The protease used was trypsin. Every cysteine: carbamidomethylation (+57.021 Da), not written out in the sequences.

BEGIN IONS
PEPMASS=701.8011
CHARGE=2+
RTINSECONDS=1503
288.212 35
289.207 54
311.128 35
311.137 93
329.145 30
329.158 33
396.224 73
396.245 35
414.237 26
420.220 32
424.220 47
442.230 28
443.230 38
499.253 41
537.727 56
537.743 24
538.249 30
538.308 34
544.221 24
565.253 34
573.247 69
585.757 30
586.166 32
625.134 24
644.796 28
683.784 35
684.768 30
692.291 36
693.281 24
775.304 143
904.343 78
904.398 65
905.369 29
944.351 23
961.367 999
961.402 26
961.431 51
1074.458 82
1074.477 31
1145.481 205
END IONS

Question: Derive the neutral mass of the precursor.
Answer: Using (m/z − 1.00728) × 2, the mass is 1401.588 Da.

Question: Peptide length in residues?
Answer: 11 residues long.

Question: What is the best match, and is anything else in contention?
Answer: EQAIGEY(ph)EDLR
Match confidence: 0.99
Alternative assignments: -

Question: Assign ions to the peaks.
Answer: b3-18 311.137 | b3 329.145 | a4 414.237 | b4-18 424.220 | b4 442.230 | b5 499.253 | y8^2 537.727 | y9^2 573.247 | precursor-17^2 693.281 | y5 775.304 | y6 904.343 | y7-17 944.351 | y7 961.367 | y8 1074.458 | y9 1145.481

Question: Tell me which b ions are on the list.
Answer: b3, b4 and b5.

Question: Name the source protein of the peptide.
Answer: Shootin-1 (SHTN1, A0MZ66), residues 18 to 28.